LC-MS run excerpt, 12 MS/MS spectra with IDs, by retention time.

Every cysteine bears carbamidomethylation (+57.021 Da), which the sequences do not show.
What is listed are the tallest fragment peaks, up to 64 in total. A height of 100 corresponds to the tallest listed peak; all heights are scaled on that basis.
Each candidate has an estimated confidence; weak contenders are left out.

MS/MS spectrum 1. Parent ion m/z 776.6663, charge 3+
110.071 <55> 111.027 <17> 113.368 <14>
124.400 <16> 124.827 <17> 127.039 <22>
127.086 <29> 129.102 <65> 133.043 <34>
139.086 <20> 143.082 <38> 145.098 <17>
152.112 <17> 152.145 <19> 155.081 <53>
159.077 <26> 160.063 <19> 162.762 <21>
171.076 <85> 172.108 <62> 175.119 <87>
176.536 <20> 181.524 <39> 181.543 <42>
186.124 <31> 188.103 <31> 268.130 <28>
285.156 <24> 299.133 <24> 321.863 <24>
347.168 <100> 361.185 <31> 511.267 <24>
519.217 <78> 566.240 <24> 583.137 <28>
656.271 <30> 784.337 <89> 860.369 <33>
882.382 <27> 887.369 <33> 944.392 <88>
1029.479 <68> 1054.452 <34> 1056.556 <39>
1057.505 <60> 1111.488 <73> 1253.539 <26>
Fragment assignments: 175.119 y1 +R, 347.168 y3 +GD, 519.217 y5 +GD, 656.271 y6 +H, 784.337 y8 +GA, 1111.488 y13, 511.267 b5, 887.369 b8 +SCE, 944.392 b9 +G, 285.156 internal-GVGA, 110.071 immonium H, 133.043 immonium C(cam)
Peptide call: GREPASCEGLCGGGGVGAHGDGDR (0.90)
Backbone bonds with an ion: 9 of 23; Neutral mass: 2326.977 Da

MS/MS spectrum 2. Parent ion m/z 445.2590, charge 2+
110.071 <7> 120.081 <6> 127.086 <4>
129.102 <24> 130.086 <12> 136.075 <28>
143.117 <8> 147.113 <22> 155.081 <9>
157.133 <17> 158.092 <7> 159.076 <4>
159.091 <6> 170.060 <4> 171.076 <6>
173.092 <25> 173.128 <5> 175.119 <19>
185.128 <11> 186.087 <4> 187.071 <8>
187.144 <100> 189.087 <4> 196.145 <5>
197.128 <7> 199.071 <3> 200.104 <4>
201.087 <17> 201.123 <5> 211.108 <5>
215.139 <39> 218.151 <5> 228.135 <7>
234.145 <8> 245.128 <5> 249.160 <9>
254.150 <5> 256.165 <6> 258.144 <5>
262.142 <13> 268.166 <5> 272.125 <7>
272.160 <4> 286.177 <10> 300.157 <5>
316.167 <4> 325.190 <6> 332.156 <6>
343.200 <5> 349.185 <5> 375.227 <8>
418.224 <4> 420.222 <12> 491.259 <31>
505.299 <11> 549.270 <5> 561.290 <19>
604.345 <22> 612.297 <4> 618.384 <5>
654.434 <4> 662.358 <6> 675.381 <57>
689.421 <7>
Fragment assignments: 175.119 y1 +R, 349.185 y3 +SS, 420.222 y4 +A, 491.259 y5 +A, 604.345 y6 +L, 675.381 y7 +A, 215.139 b2 +TL, 286.177 b3 +A, 158.092 y1-NH3, 245.128 y2-NH3, 332.156 y3-NH3, 197.128 b2-H2O, 268.166 b3-H2O, 187.144 a2, 157.133 internal-LA-CO, 159.076 internal-AS, 185.128 internal-LA, 256.165 internal-ALA, 343.200 internal-LAAS
Peptide call: TLALAASSR (0.99)
Backbone bonds with an ion: 6 of 8; Neutral mass: 888.503 Da

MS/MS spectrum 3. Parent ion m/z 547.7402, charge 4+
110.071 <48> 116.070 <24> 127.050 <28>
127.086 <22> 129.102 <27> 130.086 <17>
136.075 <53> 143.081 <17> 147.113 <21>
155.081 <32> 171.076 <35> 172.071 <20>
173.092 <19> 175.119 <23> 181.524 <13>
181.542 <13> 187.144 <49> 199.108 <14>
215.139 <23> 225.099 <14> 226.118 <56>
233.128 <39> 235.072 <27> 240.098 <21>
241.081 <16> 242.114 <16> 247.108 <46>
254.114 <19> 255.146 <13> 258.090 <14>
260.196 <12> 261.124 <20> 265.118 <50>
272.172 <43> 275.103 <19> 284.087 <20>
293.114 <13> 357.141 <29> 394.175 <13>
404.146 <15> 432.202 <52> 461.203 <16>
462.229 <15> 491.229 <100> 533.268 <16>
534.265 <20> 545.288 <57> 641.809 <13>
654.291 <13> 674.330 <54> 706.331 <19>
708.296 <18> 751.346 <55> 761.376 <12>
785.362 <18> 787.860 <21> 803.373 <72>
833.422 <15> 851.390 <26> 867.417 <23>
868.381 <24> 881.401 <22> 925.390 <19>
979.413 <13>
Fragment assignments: 147.113 y1 +K, 394.175 y3 +CS, 491.229 y4 +P, 654.291 y5 +Y, 751.346 y6 +P, 641.809 y11^2, 706.331 y12^2 +E, 787.860 y13^2 +Y, 172.071 b2 +GN, 129.102 y1-H2O, 130.086 y1-NH3, 284.087 b3-NH3, 461.203 internal-PYEA, 110.071 immonium H, 136.075 immonium Y
Peptide call: GNEDTPYEAVHSHPYPCSK (0.99)
Backbone bonds with an ion: 9 of 18; Neutral mass: 2186.932 Da
Further peaks fit a co-eluting peptide: EYEELCPR, charge 2, m/z 548.24; its peaks: 175.119 y1, 272.172 y2, 293.114 b2, 432.202 y3, 545.288 y4, 674.330 y5, 803.373 y6

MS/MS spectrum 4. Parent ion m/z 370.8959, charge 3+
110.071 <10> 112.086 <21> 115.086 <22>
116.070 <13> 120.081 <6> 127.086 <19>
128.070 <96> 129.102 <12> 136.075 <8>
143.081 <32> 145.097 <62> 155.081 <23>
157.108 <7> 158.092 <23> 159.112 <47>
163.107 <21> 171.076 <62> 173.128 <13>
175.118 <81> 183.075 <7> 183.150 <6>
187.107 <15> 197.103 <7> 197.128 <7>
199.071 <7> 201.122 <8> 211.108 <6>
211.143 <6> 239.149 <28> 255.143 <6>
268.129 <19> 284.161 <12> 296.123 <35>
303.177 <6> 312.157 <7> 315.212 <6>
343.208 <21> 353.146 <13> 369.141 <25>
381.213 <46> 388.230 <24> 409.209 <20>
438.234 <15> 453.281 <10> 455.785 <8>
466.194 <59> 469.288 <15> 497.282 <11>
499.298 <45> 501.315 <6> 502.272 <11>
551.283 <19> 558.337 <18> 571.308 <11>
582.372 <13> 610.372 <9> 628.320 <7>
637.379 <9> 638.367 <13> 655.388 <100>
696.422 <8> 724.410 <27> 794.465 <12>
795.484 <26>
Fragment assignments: 175.118 y1 +R, 388.230 y4 +GGV, 501.315 y5 +I, 558.337 y6 +G, 655.388 y7 +P, 455.785 y9^2 +VR, 499.298 y10^2 +S, 201.122 b2 +LS, 610.372 b6, 157.108 y1-H2O, 158.092 y1-NH3, 638.367 y7-NH3, 794.465 y8-NH3, 173.128 a2, 582.372 a6, 343.208 internal-SVR, 112.086 immonium R-NH3
Peptide call: LSVRPGIGGVR (0.99)
Backbone bonds with an ion: 7 of 10; Neutral mass: 1109.666 Da

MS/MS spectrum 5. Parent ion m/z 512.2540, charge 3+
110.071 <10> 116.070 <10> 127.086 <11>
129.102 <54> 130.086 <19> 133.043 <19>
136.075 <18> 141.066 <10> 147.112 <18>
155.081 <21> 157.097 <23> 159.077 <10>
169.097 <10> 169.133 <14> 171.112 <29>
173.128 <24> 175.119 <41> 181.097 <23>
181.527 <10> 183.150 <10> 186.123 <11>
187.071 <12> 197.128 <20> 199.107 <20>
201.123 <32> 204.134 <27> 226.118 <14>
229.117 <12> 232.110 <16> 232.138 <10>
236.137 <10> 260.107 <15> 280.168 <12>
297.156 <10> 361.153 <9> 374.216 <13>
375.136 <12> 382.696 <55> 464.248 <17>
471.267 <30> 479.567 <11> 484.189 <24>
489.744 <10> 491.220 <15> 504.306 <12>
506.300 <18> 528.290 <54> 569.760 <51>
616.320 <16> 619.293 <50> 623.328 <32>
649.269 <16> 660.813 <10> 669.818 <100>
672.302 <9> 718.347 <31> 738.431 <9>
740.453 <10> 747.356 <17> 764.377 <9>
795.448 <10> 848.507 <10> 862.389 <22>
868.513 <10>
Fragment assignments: 175.119 y1 +R, 764.377 y6, 382.696 y6^2, 489.744 y8^2 +VD, 569.760 y9^2 +C, 619.293 y10^2 +V, 669.818 y11^2 +T, 718.347 y12^2 +P, 197.128 b2 +VP, 616.320 y5-NH3, 747.356 y6-NH3, 862.389 y7-NH3, 660.813 y11-H2O^2, 280.168 b3-H2O, 672.302 b12-NH3^2, 169.133 a2, 171.112 internal-PT-CO, 173.128 internal-TV-CO, 181.097 internal-PT-H2O, 199.107 internal-PT, 201.123 internal-TV, 232.110 internal-VC-CO, 260.107 internal-VC, 361.153 internal-TVC, 375.136 internal-CVD, 133.043 immonium C(cam)
Peptide call: VPTVCVDMSTNRR (0.99)
Backbone bonds with an ion: 7 of 12; Neutral mass: 1533.740 Da
Further peaks fit a co-eluting peptide: GETGPAGPAGPIGPAGAR, charge 3, m/z 511.60; its peaks: 187.071 b2, 374.216 y4, 471.267 y5, 528.290 y6, 738.431 y8, 795.448 y9

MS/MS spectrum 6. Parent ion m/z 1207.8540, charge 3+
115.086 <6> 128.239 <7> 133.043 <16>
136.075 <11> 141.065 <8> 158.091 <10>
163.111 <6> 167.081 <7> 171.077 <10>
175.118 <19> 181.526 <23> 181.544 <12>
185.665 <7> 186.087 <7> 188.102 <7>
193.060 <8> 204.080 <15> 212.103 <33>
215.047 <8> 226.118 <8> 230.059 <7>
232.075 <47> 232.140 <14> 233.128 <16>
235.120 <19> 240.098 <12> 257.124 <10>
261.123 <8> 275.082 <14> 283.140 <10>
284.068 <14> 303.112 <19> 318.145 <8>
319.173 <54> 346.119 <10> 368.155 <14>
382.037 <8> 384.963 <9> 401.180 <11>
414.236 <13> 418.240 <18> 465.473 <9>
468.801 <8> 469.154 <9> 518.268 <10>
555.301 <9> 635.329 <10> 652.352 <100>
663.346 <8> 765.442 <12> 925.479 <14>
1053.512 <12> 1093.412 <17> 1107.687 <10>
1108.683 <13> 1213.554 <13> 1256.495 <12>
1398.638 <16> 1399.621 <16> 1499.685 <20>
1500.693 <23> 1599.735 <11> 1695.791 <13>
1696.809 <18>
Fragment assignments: 175.118 y1 +R, 232.140 y2 +G, 319.173 y3 +S, 418.240 y4 +V, 555.301 y5 +H, 652.352 y6 +P, 765.442 y7 +L, 925.479 y8 +C, 1053.512 y9 +Q, 1213.554 y10 +C, 1398.638 y12 +GQ, 1499.685 y13 +T, 1695.791 y15 +PV, 232.075 b2 +AC, 303.112 b3 +A, 158.091 y1-NH3, 635.329 y6-NH3, 518.268 y9-H2O^2, 204.080 a2, 186.087 internal-GQ, 212.103 internal-NP, 233.128 internal-PY-CO, 235.120 internal-PH, 257.124 internal-QQ, 261.123 internal-PY, 275.082 internal-CN, 318.145 internal-PYG, 346.119 internal-ACN, 133.043 immonium C(cam), 136.075 immonium Y, 1500.693 y13+i, 1696.809 y15+i
Peptide call: ACACNPYGTVQQQSSCNPVTGQCQCLPHVSGR (0.90)
Backbone bonds with an ion: 15 of 31; Neutral mass: 3620.540 Da

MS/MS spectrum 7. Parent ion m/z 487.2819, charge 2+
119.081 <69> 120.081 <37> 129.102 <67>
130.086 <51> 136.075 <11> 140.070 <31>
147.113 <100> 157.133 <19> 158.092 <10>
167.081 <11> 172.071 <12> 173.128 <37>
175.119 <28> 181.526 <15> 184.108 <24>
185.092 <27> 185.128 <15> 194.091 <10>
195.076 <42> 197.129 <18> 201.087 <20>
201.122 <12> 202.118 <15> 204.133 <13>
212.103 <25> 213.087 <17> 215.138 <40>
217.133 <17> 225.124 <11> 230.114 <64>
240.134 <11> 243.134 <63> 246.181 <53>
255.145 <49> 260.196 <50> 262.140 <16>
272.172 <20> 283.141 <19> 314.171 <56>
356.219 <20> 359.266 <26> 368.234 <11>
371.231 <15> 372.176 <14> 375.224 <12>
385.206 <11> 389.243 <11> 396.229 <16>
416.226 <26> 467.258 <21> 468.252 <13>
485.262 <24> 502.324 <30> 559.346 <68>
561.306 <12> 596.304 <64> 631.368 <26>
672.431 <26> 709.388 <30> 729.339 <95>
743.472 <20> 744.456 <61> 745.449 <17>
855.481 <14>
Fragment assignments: 147.113 y1 +K, 260.196 y2 +L, 389.243 y3 +E, 502.324 y4 +L, 631.368 y5 +E, 744.456 y6 +L, 230.114 b2 +TQ, 129.102 y1-H2O, 130.086 y1-NH3, 371.231 y3-H2O, 855.481 y7-NH3, 212.103 b2-H2O, 213.087 b2-NH3, 202.118 a2, 356.219 internal-LEL, 372.176 internal-ELE, 485.262 internal-LELE
Peptide call: TQLELELK (0.99)
Backbone bonds with an ion: 6 of 7; Neutral mass: 972.549 Da
Further peaks fit a co-eluting peptide: QTALAELVK, charge 2, m/z 486.79; its peaks: 246.181 y2, 359.266 y3, 559.346 y5, 672.431 y6, 743.472 y7

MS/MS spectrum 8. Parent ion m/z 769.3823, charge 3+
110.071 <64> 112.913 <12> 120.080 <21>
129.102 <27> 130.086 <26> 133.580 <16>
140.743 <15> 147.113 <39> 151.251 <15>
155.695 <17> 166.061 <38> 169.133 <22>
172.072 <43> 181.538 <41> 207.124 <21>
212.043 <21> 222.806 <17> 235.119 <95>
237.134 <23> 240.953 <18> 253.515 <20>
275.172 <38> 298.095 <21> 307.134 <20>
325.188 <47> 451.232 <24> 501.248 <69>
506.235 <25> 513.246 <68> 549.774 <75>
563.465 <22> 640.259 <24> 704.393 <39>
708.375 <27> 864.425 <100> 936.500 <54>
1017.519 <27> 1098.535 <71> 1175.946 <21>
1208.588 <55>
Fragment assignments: 147.113 y1 +K, 275.172 y3 +GA, 704.393 y8, 864.425 y9 +C, 501.248 y10^2 +H, 1098.535 y11 +P, 549.774 y11^2, 1017.519 y19^2, 172.072 b2 +GN, 129.102 y1-H2O, 130.086 y1-NH3, 451.232 b5-H2O, 207.124 internal-PH-CO, 235.119 internal-PH, 237.134 internal-VH, 298.095 internal-HC, 325.188 internal-PVQ, 513.246 internal-HFLD, 110.071 immonium H, 120.080 immonium F
Peptide call: GNTPVQVHFLDPHCSASLAGAK (0.90)
Backbone bonds with an ion: 8 of 21; Neutral mass: 2305.125 Da

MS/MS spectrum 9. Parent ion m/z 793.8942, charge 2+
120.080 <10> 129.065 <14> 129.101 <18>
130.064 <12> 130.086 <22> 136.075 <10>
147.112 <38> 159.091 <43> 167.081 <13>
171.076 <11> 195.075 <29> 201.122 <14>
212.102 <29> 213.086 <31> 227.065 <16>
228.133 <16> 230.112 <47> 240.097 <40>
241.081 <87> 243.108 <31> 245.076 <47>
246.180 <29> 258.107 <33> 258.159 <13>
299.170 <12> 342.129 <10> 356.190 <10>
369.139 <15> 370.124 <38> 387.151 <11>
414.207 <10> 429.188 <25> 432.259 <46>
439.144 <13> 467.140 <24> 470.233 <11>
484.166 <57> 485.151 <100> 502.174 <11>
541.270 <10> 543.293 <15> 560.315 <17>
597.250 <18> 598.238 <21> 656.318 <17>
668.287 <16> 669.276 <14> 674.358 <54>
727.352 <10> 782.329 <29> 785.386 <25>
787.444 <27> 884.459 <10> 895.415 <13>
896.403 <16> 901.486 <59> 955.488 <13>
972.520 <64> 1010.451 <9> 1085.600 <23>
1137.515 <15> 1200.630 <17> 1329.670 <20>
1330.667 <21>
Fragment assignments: 147.112 y1 +K, 246.180 y2 +V, 432.259 y3 +W, 560.315 y4 +Q, 674.358 y5 +N, 787.444 y6 +I, 901.486 y7 +N, 972.520 y8 +A, 1085.600 y9 +L, 1200.630 y10 +D, 1329.670 y11 +E, 258.107 b2 +QE, 387.151 b3 +E, 502.174 b4 +D, 129.101 y1-H2O, 130.086 y1-NH3, 543.293 y4-NH3, 884.459 y7-NH3, 955.488 y8-NH3, 240.097 b2-H2O, 241.081 b2-NH3, 369.139 b3-H2O, 370.124 b3-NH3, 484.166 b4-H2O, 485.151 b4-NH3, 597.250 b5-H2O, 598.238 b5-NH3, 668.287 b6-H2O, 669.276 b6-NH3, 782.329 b7-H2O, 895.415 b8-H2O, 896.403 b8-NH3, 1137.515 b10-H2O, 230.112 a2, 227.065 internal-ED-H2O, 228.133 internal-NI, 243.108 internal-NQ, 245.076 internal-ED, 299.170 internal-LAN, 356.190 internal-INQ, 429.188 internal-NQW, 470.233 internal-NINQ, 159.091 immonium W, 1330.667 y11+i
Peptide call: QEEDLANINQWVK (0.99)
Backbone bonds with an ion: 11 of 12; Neutral mass: 1585.774 Da

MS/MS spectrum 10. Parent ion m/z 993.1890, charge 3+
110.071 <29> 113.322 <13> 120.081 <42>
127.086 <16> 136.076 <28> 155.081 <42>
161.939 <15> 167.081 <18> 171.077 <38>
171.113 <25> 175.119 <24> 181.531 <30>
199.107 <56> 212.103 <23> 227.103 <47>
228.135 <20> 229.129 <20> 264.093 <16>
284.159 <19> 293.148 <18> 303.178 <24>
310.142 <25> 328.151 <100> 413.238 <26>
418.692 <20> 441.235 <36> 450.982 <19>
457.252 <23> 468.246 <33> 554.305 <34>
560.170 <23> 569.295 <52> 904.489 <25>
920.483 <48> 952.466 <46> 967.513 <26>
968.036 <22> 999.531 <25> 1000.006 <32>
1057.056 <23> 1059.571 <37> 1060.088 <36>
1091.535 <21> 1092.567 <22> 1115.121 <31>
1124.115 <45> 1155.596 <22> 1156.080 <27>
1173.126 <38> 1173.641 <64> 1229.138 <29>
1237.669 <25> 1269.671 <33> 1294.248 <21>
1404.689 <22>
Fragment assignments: 175.119 y1 +R, 457.252 y4 +PNA, 229.129 y4^2, 920.483 y16^2, 999.531 y18^2 +TG, 1155.596 y21^2 +QAL, 199.107 b2 +TP, 328.151 b3 +E, 441.235 b4 +I, 569.295 b5 +Q, 967.513 y18-CH4SO^2, 310.142 b3-H2O, 171.113 a2, 413.238 a4, 468.246 internal-PEIQ
Peptide call: TPEIQVQALTGPNQGITEILM[+15.9949]NRPNAR (0.90)
Backbone bonds with an ion: 9 of 26; Neutral mass: 2976.545 Da

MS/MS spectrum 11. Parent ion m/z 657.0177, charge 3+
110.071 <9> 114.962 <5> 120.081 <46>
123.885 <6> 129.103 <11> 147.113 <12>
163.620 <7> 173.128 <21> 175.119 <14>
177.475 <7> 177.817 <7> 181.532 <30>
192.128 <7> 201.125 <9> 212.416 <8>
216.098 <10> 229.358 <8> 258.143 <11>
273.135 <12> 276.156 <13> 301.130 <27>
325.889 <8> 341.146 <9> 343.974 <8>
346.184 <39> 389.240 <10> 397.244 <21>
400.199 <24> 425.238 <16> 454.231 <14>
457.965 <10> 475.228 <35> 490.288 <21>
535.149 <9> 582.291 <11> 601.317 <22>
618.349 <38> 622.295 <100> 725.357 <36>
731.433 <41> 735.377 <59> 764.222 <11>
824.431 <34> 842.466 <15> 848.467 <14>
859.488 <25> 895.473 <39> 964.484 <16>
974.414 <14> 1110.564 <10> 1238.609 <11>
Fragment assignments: 147.113 y1 +K, 276.156 y2 +E, 389.240 y3 +L, 490.288 y4 +T, 618.349 y5 +Q, 731.433 y6 +I, 859.488 y7 +Q, 425.238 b4, 725.357 b6 +YH, 824.431 b7 +V, 895.473 b8 +A, 1110.564 b10 +SQ, 1238.609 b11 +Q, 129.103 y1-H2O, 258.143 y2-H2O, 601.317 y5-NH3, 842.466 y7-NH3, 964.484 b9-H2O, 397.244 a4, 400.199 internal-YHV, 110.071 immonium H
Peptide call: [-17.0265]-QSLIYHVASQQIQTLEK (0.99)
Backbone bonds with an ion: 11 of 16; Neutral mass: 1968.031 Da

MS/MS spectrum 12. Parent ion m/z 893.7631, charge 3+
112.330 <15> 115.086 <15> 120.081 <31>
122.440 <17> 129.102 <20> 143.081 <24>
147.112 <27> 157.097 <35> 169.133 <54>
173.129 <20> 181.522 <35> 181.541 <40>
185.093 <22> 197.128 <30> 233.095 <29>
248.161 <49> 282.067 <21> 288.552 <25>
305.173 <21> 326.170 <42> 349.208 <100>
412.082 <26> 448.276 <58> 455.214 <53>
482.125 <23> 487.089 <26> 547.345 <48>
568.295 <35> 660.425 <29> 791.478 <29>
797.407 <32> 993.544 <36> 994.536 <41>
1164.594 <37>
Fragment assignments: 147.112 y1 +K, 248.161 y2 +T, 349.208 y3 +T, 448.276 y4 +V, 547.345 y5 +V, 660.425 y6 +L, 791.478 y7 +M, 993.544 y9 +SD, 1164.594 y11 +GN, 143.081 b2 +AA, 797.407 b8, 129.102 y1-H2O, 115.086 a2, 157.097 internal-SP-CO, 169.133 internal-PV-CO, 185.093 internal-SP, 197.128 internal-PV, 233.095 internal-TM, 326.170 internal-PVE, 455.214 internal-PVEE, 568.295 internal-PVEEL
Peptide call: AASPVEELLTMEDEGNSDMLVVTTK (0.90)
Backbone bonds with an ion: 11 of 24; Neutral mass: 2678.267 Da

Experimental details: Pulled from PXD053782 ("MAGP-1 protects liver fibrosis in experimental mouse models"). The specimen is from Mus musculus. Sample details: material: liver extracellular matrix scaffold; genotype: wild type (Mfap2+/+ littermate); treatment: carbon tetrachloride (CCl4) injection; time: 8 weeks of CCl4; extract: decellularized insoluble matrix, in-solution digest. The proteins underwent trypsin digestion. Note that the data were acquired on LTQ Orbitrap Elite with HCD fragmentation.